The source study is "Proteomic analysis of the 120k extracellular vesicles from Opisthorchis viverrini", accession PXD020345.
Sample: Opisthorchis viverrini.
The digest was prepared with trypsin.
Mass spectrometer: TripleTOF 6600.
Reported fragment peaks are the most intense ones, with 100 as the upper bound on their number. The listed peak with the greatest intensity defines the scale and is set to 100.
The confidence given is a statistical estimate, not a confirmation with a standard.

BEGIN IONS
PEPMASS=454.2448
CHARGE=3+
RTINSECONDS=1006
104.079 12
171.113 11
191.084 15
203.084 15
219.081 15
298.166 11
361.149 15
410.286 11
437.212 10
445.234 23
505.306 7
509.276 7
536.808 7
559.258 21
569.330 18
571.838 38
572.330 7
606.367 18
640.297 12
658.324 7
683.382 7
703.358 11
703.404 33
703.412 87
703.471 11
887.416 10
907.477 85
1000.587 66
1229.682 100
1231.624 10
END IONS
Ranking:
  MSAAPTVPTTTRK (very high, 99%)
Calculated monoisotopic mass: 1359.7180 Da | Precursor error: -4.0 ppm | Explained intensity: 55% | Precursor neutral mass: 1359.713 Da
Marked peaks:
mz,ion
505.306,y4
606.367,y5
703.412,y6
1000.587,y9
571.838,y11^2
1229.682,y12
219.081,b2
361.149,b4
559.258,b6
658.324,b7
191.084,a2